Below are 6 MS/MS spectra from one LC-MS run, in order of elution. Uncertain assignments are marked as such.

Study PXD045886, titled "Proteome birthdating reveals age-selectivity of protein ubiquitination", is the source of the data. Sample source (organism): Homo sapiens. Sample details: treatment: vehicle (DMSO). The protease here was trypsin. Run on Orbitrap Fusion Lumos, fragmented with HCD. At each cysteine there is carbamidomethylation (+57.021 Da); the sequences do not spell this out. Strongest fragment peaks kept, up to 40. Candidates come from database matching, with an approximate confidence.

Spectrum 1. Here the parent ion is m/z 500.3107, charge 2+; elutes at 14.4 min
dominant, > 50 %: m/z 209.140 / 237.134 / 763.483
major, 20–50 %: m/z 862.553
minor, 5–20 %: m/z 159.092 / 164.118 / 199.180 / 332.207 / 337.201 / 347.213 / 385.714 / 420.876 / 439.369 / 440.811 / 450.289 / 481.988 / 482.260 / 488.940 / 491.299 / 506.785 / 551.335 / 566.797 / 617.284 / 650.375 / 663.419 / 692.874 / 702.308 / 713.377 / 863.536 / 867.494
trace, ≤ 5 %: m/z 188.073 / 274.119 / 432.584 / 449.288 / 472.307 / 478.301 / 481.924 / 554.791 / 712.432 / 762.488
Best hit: HVLVTLGEK(+4) (confident, 98%)
Ion assignments:
209.140	a2
237.134	b2
332.207	b6++
337.201	y3
449.288	b4
450.289	y4
491.299	parent-H2O++
551.335	y5
663.419	b6
763.483	y7
862.553	y8

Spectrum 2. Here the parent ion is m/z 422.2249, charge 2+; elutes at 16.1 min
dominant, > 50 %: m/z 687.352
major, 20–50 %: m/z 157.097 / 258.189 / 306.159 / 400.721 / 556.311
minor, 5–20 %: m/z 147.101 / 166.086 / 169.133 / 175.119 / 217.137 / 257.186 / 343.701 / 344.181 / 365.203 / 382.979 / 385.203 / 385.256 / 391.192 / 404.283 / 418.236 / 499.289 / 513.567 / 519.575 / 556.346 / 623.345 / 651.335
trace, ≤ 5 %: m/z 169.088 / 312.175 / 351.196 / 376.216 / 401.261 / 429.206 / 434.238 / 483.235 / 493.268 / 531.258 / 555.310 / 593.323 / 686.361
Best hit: unidentified

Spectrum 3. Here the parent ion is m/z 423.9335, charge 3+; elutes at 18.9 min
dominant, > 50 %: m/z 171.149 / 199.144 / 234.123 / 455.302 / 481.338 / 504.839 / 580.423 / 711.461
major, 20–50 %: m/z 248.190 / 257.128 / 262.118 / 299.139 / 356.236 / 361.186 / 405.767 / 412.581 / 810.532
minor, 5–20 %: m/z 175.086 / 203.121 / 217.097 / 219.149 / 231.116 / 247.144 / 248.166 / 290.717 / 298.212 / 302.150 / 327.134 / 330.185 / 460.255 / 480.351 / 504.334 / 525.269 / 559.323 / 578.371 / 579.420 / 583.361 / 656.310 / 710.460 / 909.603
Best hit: NFVVVMVTK(+4)PK(+4) (confident, 99%)
Ion assignments:
171.149	internal VV-CO
199.144	internal VV
203.121	internal VM-CO
219.149	internal FV-CO
231.116	internal VM
234.123	a2
247.144	internal FV
248.190	y2
262.118	b2
290.717	y5++
298.212	internal VVV
330.185	internal VVM
356.236	y6++
361.186	b3
405.767	y7++
455.302	y8++
460.255	b4
504.839	y9++
559.323	b5
578.371	y10++
580.423	y5
711.461	y6
810.532	y7
909.603	y8

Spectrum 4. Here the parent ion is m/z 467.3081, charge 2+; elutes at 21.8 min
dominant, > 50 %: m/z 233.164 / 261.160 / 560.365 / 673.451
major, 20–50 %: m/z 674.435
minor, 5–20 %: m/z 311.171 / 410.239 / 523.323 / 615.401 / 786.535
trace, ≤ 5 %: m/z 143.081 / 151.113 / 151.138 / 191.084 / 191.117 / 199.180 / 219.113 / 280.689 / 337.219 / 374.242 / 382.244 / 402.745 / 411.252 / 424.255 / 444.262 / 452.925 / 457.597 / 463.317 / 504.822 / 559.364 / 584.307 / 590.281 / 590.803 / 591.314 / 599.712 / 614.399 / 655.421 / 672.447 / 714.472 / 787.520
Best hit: FIIPNVVK(+4) (confident, 98%)
Ion assignments:
151.138	y1
233.164	a2
261.160	b2
280.689	y5++
311.171	internal PNV
374.242	b3
410.239	internal PNVV
424.255	internal IPNV
463.317	y4
560.365	y5
673.451	y6
786.535	y7

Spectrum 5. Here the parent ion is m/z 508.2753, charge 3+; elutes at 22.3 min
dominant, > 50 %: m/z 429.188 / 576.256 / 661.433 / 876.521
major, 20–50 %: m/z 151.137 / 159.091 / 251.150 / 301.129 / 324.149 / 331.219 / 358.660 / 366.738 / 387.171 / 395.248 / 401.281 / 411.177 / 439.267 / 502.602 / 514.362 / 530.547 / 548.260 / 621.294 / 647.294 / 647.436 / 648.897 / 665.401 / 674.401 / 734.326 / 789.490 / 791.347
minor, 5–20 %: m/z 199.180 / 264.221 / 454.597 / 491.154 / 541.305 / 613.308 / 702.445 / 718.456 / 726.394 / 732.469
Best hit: HYQFASGAFLHIK(+4) (confident, 99%)
Ion assignments:
151.137	y1
251.150	internal LH
264.221	y2
301.129	b2
324.149	b5++
331.219	y5++
358.660	b6-H2O++
366.738	y6++
387.171	b7-H2O++
395.248	y7++
401.281	y3
411.177	b3-H2O
429.188	b3
502.602	parent-NH3+++
514.362	y4
548.260	a4
576.256	b4
621.294	b11-H2O++
647.294	b5
661.433	y5
732.469	y6
734.326	b6
789.490	y7
791.347	b7
876.521	y8

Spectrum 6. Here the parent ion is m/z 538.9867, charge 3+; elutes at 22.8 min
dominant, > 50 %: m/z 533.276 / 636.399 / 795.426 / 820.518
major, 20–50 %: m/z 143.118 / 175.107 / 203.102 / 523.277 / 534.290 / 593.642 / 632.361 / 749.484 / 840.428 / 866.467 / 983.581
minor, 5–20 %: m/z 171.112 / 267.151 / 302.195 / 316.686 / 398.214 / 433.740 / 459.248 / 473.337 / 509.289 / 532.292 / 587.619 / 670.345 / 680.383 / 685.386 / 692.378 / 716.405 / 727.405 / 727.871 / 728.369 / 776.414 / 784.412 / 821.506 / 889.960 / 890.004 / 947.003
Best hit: K(+4)VIQYLAYVASSHK(+4) (confident, 99%)
Ion assignments:
143.118	internal VA-CO
171.112	internal VA
267.151	y5++
316.686	y6++
398.214	y7++
433.740	y8++
473.337	b4
632.361	y6
636.399	b5
692.378	y12++
749.484	b6
795.426	y7
820.518	b7
866.467	y8
983.581	b8